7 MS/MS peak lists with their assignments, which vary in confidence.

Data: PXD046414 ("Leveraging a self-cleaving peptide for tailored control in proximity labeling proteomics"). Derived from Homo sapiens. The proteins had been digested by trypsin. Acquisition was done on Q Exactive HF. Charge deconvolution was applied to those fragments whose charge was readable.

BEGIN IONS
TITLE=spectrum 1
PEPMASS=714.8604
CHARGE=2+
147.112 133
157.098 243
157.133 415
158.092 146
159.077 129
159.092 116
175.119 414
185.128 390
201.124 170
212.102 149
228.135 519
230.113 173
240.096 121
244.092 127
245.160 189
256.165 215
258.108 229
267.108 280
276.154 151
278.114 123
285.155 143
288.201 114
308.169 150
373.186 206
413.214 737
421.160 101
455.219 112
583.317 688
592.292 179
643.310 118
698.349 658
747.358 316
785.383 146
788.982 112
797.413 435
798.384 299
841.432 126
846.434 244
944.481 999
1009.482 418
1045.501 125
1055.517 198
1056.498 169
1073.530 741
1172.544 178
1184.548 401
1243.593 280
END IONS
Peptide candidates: {"AGVQEFVDGLHEK": "99%"}
Modified residues: none
Formula: C63H97N17O21
Matched intensity: 57%
Bond coverage: 9 of 12
Peak identities: 147.112 = y1 | 157.098 = int(GV) | 228.135 = b3 | 230.113 = int(QE-CO) | 240.096 = int(QE-H2O) | 258.108 = int(QE) | 267.108 = int(HE) | 276.154 = y2 | 285.155 = int(GVQ) | 308.169 = int(GLH) | 413.214 = y3 | 583.317 = y5 | 592.292 = y10-H2O++ | 698.349 = y6 | 797.413 = y7 | 944.481 = y8 | 1055.517 = y9-H2O | 1056.498 = y9-NH3 | 1073.530 = y9 | 1184.548 = y10-NH3

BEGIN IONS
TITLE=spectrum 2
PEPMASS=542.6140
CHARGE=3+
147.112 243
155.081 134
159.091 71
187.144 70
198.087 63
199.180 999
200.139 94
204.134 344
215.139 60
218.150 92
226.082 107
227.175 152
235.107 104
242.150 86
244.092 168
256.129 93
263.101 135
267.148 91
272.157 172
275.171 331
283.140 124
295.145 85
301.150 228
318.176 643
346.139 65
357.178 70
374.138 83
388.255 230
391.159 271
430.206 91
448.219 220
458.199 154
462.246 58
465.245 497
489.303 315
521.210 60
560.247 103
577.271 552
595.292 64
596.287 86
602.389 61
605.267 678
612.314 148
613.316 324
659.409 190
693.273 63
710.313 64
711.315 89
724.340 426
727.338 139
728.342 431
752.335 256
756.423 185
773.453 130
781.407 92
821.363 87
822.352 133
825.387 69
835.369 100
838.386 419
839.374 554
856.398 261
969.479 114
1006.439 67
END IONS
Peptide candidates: {"DREGFFTNGLTLGAK": "99%"}
Modified residues: none
Formula: C72H112N20O23
Matched intensity: 34%
Bond coverage: 11 of 14
Peak identities: 147.112 = y1 | 200.139 = y2-H2O | 218.150 = y2 | 242.150 = int(LGA) | 275.171 = y3 | 388.255 = y4 | 430.206 = a4 | 458.199 = b4 | 489.303 = y5 | 577.271 = a5 | 602.389 = y6 | 605.267 = b5 | 659.409 = y7 | 724.340 = a6 | 752.335 = b6 | 756.423 = y8-NH3 | 773.453 = y8 | 835.369 = b7-H2O | 1006.439 = b9-H2O

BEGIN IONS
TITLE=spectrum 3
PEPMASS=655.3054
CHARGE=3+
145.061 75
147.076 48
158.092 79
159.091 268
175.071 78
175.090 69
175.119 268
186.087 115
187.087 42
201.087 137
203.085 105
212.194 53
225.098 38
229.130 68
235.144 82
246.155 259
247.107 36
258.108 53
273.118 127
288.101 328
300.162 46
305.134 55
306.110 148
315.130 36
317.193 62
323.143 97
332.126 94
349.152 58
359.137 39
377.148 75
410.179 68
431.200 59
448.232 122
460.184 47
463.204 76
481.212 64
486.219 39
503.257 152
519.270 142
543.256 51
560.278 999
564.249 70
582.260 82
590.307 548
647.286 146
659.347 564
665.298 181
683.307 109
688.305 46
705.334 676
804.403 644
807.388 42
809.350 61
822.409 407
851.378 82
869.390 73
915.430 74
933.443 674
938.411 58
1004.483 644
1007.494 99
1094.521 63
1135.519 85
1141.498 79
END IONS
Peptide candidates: {"NAHSATTWSGQYVGGAEAR at M+1": "90%"}
Modified residues: none
Formula: C83H123N27O29
Matched intensity: 61%
Bond coverage: 14 of 18
Peak identities: 145.061 = int(SG) | 158.092 = a2 | 159.091 = imm(W) | 175.119 = y1 | 186.087 = b2 | 201.087 = int(AE) | 225.098 = int(HS) | 229.130 = y2-NH3 | 246.155 = y2 | 258.108 = int(GAE) | 273.118 = int(SGQ) | 305.134 = b3-H2O | 315.130 = int(GGAE) | 323.143 = b3 | 349.152 = int(GQY) | 410.179 = b4 | 463.204 = b5-H2O | 481.212 = b5 | 503.257 = y5 | 543.256 = y6-NH3 | 560.278 = y6 | 564.249 = b6-H2O | 582.260 = b6 | 659.347 = y7 | 665.298 = b7-H2O | 683.307 = b7 | 804.403 = y8-H2O | 822.409 = y8 | 851.378 = b8-H2O | 869.390 = b8 | 933.443 = y9-NH3 | 938.411 = b9-H2O | 1007.494 = y10 | 1094.521 = y11 | 1141.498 = b11

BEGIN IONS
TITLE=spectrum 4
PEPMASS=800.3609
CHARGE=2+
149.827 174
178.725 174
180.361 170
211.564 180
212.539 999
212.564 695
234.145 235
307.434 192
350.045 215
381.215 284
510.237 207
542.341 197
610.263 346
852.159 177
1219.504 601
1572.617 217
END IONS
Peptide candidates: {"DRHESVGHGEDFSK": "60%"}
Peak identities: 234.145 = y2 | 381.215 = y3 | 610.263 = b11++ | 1219.504 = b11

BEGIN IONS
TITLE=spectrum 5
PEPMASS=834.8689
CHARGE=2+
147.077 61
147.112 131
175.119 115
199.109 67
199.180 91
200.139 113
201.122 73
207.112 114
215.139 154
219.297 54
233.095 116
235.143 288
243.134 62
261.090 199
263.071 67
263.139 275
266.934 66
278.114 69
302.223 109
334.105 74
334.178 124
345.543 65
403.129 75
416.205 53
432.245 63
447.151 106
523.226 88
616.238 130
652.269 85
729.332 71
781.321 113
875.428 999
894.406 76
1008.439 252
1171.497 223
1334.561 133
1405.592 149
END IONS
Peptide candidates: {"MEADM[Oxidation]SIPSMQGDLK": "90%"}
Modified residues: oxidation on M5
Formula: C67H113N17O26S3
Matched intensity: 36%
Bond coverage: 5 of 14
Peak identities: 147.112 = y1 | 233.095 = a2 | 261.090 = b2 | 334.105 = int(ADM[Oxidation]) | 432.245 = y4 | 447.151 = b4 | 616.238 = int(PSMQGD) | 875.428 = y8

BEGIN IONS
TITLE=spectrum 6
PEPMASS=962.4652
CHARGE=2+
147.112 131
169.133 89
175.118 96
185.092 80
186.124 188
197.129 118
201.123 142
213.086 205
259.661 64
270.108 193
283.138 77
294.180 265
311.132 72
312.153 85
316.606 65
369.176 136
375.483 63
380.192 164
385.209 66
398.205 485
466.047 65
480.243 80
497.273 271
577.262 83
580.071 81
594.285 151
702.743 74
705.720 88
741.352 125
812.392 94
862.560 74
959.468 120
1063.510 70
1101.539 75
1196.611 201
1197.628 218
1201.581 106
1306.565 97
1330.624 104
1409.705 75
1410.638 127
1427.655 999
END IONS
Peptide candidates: {"VPDGKPENQFAFNGEFK": "99%"}
Modified residues: none
Formula: C88H126N22O27
Matched intensity: 67%
Bond coverage: 11 of 16
Peak identities: 147.112 = y1 | 169.133 = a2 | 185.092 = int(PD-CO) | 186.124 = int(GK) | 197.129 = b2 | 213.086 = int(PD) | 270.108 = int(PDG) | 294.180 = y2 | 312.153 = b3 | 369.176 = b4 | 398.205 = int(PDGK) | 480.243 = y4 | 497.273 = b5 | 577.262 = y5-NH3 | 594.285 = y5 | 741.352 = y6 | 812.392 = y7 | 959.468 = y8 | 1330.624 = b12 | 1410.638 = y12-NH3 | 1427.655 = y12

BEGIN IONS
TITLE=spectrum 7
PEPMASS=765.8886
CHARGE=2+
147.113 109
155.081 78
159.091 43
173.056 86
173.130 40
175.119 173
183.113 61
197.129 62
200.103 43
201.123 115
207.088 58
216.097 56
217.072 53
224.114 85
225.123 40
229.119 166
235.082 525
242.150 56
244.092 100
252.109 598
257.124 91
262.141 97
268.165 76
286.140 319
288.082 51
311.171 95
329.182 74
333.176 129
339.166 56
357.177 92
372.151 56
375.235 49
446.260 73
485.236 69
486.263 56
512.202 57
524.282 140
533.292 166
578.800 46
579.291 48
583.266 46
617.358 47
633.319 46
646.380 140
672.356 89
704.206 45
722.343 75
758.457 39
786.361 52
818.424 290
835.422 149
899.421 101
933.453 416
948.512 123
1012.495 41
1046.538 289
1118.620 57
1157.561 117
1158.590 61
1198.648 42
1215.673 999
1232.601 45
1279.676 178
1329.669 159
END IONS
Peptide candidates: {"LDGAQLDGDLSLADK": "99%"}
Modified residues: none
Formula: C64H107N17O26
Matched intensity: 39%
Bond coverage: 12 of 14
Peak identities: 147.113 = y1 | 201.123 = a2 | 229.119 = b2 | 244.092 = int(DGA) | 257.124 = int(GAQ) | 262.141 = y2 | 286.140 = b3 | 288.082 = int(DGD) | 329.182 = a4 | 333.176 = y3 | 339.166 = b4-H2O | 357.177 = b4 | 372.151 = int(DGAQ) | 446.260 = y4 | 485.236 = b5 | 533.292 = y5 | 578.800 = y11-H2O++ | 579.291 = y11-NH3++ | 646.380 = y6 | 818.424 = y8 | 933.453 = y9 | 1046.538 = y10 | 1157.561 = y11-NH3